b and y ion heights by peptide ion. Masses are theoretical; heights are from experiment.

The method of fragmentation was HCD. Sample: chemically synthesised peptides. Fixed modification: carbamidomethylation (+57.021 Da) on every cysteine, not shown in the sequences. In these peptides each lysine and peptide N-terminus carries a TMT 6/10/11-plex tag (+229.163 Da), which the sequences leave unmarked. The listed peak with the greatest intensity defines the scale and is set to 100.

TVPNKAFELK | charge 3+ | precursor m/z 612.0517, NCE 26
331.218|16 <b1>
376.276|12 <y1>
430.286|41 <b2>
489.360|15 <y2>
499.824|16 <b5^2>
535.342|29 <b6^2>
608.876|20 <b7^2>
618.402|13 <y3>
654.408|5 <y7^2>
673.398|34 <b8^2>
702.934|100 <y8^2>
729.940|17 <b9^2>
752.469|26 <y9^2>
765.471|12 <y4>
836.508|7 <y5>

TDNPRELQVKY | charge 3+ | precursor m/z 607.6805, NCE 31
182.081|4 <y1>
331.218|6 <b1>
407.224|9 <b5^2>
446.245|100 <b2>
471.746|10 <b6^2>
539.339|48 <y2>
560.288|58 <b3>
592.317|11 <b8^2>
631.377|24 <y8^2>
638.407|38 <y3>
641.851|5 <b9^2>
688.398|89 <y9^2>
745.912|8 <y10^2>
766.466|29 <y4>
879.550|16 <y5>
1008.593|17 <y6>

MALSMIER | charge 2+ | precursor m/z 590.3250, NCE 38
175.119|100 <y1>
304.162|7 <y2>
361.211|26 <b1>
417.246|4 <y3>
432.248|26 <b2>
545.332|21 <b3>
548.286|4 <y4>
632.364|54 <b4>
635.318|10 <y5>
748.402|9 <y6>
763.404|47 <b5>
819.439|23 <y7>
876.488|14 <b6>
1005.531|13 <b7>

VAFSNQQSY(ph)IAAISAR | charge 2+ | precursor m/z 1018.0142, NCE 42
175.119|57 <y1>
246.156|16 <y2>
329.239|100 <b1>
333.188|31 <y3>
400.276|81 <b2>
446.272|15 <y4>
517.309|16 <y5>
547.344|43 <b3>
588.346|17 <y6>
634.376|19 <b4>
701.430|8 <y7>
748.419|18 <b5>
876.478|15 <b6>
944.460|3 <y8>
1004.536|10 <b7>
1031.492|5 <y9>
1091.568|5 <b8>
1287.609|2 <y11>
1334.598|2 <b9>
1401.652|2 <y12>
1488.684|2 <y13>
1706.790|2 <y15>